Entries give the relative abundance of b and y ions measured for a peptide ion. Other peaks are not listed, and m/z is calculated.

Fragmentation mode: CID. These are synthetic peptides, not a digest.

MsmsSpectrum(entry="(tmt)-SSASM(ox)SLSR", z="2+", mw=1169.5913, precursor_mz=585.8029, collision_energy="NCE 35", mz=np.array([562.303,996.487,909.455,317.202,175.119,796.371,854.404,475.271,709.339,462.267,404.234,427.705,767.372,696.334,375.235,262.151,384.189,348.671,609.302,305.155]), rel=np.array([9999,9164,8056,5556,5278,5278,5278,4721,4721,4443,3610,2778,2778,2500,2221,1666,1111,833,833,278]), ion=["b4","b8","b7","b1","y1","b6","y8","b3","b5","y4","b2","y8²⁺","y7","y6","y3","y2","y7²⁺","y6²⁺","y5","y5²⁺"])

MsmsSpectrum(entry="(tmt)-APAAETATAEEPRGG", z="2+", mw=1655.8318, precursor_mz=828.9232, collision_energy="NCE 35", mz=np.array([1356.639,386.215,1271.632,301.207,669.377,762.896,1142.589,988.469,791.407,515.257,715.337,540.334,770.425,678.823,887.422,398.260,816.385,469.297,1013.547,1117.512,1188.549,644.300,841.462,942.509,1259.586,630.297,289.162,1524.786]), rel=np.array([9999,6899,6699,3401,3401,3100,2700,2400,1999,1899,1800,1500,1400,1300,1300,1100,1100,1000,1000,1000,900,800,800,600,400,300,100,100]), ion=["y14","y4","b11","b1","b5","b13²⁺","b10","y10","b14²⁺","y5","y7","b4","b6","y14²⁺","y9","b2","y8","b3","b9","y11","y12","y6","b7","b8","y13","y13²⁺","y3","b13"])

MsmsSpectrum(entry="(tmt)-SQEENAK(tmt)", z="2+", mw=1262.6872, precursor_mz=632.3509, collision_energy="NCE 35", mz=np.array([561.356,574.303,690.398,819.441,703.346,376.276,817.389,888.426,447.313,445.261,947.500,317.202,410.224,474.253]), rel=np.array([9999,9198,8197,7001,6801,6298,5698,5097,4899,3798,3501,2800,200,200]), ion=["y3","b3","y4","y5","b4","y1","b5","b6","y2","b2","y6","b1","y5²⁺","y6²⁺"])

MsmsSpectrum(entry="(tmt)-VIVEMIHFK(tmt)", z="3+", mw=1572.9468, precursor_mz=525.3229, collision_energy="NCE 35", mz=np.array([330.705,914.558,801.474,660.403,670.434,376.276,452.767,599.846,387.247,541.391,623.365,773.487,442.323,517.289,329.239,523.344,566.823]), rel=np.array([9999,5600,4399,4199,3798,3501,2199,1000,900,400,400,400,300,300,200,100,100]), ion=["y3²⁺","b6","b5","y3","b4","y1","y5²⁺","b8²⁺","y4²⁺","b3","y8²⁺","y4","b2","y6²⁺","b1","y2","y7²⁺"])

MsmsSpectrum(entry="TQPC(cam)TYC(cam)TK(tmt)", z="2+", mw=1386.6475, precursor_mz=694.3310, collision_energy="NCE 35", mz=np.array([579.778,1158.548,637.354,230.114,376.276,800.417,477.323,751.308,901.465]), rel=np.array([9999,900,300,200,200,200,100,100,100]), ion=["y7²⁺","y7","y3","b2","y1","y4","y2","b6","y5"])

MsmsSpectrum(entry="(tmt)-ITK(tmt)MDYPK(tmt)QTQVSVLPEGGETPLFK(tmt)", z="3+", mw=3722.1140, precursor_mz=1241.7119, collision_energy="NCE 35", mz=np.array([1210.691,1303.710,1154.171,1047.627,1061.121,1104.637,1208.696,1011.587,733.481,1338.754,1416.794,1077.614,1445.304,1495.827,523.344,1602.894,834.529,897.034,947.557,1323.761,524.317,932.600,1206.657,376.276,833.004,1020.593,1257.223,1380.782,1515.862,1600.896,1701.962,636.428,708.900,801.560,963.571,1030.067,1396.268,1461.788,1674.430,444.302,966.038,1352.272,1640.417,1931.069]), rel=np.array([9999,6401,5000,4799,3100,3100,2800,1999,1800,1600,1500,1200,1100,900,700,700,600,600,600,600,400,400,400,300,300,300,300,300,300,300,300,200,200,200,200,200,200,200,200,100,100,100,100,100]), ion=["b6","y10","b14²⁺","b5","b12²⁺","b13²⁺","y18²⁺","b11²⁺","y4","y20²⁺","y11","y8","b20²⁺","b21²⁺","y2","y13","y5","b9²⁺","b10²⁺","b17²⁺","b5²⁺","b4","y9","y1","b8²⁺","y7","y19²⁺","b19²⁺","y12","b23²⁺","y14","y3","y11²⁺","b3","y6","y17²⁺","y21²⁺","y22²⁺","b24²⁺","b2","y16²⁺","b18²⁺","y23²⁺","y16"])

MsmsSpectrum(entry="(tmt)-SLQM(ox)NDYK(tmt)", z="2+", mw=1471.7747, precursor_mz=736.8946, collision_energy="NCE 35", mz=np.array([705.380,539.339,934.450,558.345]), rel=np.array([9999,1100,600,100]), ion=["b4","y2","b6","b3"])

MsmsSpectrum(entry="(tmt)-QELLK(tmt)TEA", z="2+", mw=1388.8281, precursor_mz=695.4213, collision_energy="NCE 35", mz=np.array([650.897,535.852,677.403,487.271,586.376,903.571,600.355,1032.614,790.487,713.440,358.229,516.811]), rel=np.array([9999,4599,3798,2400,2400,2199,1999,1500,1400,1100,900,100]), ion=["b7²⁺","b5²⁺","y4","b2","b6²⁺","y6","b3","y7","y5","b4","b1","y7²⁺"])

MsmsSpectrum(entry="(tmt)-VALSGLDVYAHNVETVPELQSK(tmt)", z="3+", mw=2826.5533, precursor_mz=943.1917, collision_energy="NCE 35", mz=np.array([930.546,784.935,770.497,849.457,885.524,735.401,922.491,1218.693,899.980,805.441,678.380,1259.704,984.593,1214.650,1029.614,1130.662,376.276,1147.656,840.960,465.777,591.366,704.450,1226.650,1358.773,1472.816,463.308,833.493,949.515,972.025,1114.592,1183.134,329.239,600.392,657.413,679.890,998.041,1062.562,1158.108,1250.168,1355.752,400.276,513.360,565.835,736.912,1119.104,1469.795]), rel=np.array([9999,7660,6806,6596,6171,5956,3403,2766,2553,2127,1915,1915,1701,1701,1489,1489,1277,1277,1064,851,851,851,851,851,851,638,638,638,638,638,638,425,425,425,425,425,425,425,425,425,213,213,213,213,213,213]), ion=["y6","b13²⁺","b6","b14²⁺","b7","b12²⁺","y14²⁺","b10","b15²⁺","y12²⁺","b11²⁺","y9","b8","y20²⁺","y7","y8","y1","b9","y13²⁺","y6²⁺","y3","y4","b21²⁺","y10","y11","y2","y5","b16²⁺","y15²⁺","y18²⁺","b20²⁺","b1","b4","b5","y10²⁺","b17²⁺","b18²⁺","y19²⁺","y21²⁺","b11","b2","b3","y8²⁺","y11²⁺","b19²⁺","b12"])

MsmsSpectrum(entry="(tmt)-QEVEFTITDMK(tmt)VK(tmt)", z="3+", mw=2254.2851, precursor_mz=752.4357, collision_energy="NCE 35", mz=np.array([482.325,376.276,715.382,1292.801,885.018,890.981,940.516,949.539,487.271,475.344,590.362,697.428,963.643,358.229,586.340,835.484,539.838,862.451,1179.717,646.904,416.805,832.602,1076.583,1078.669,1177.630,1423.698,1540.917]), rel=np.array([9999,3000,3000,2800,2400,2300,2199,1999,1899,1500,1300,1300,1300,1200,1200,1200,800,800,700,600,400,400,400,400,200,100,100]), ion=["y4²⁺","y1","b4","y7","y11²⁺","b11²⁺","b12²⁺","y12²⁺","b2","y2","y6²⁺","y8²⁺","y4","b1","b3","y10²⁺","y5²⁺","b5","y6","y7²⁺","y3²⁺","y3","b7","y5","b8","b10","y9"])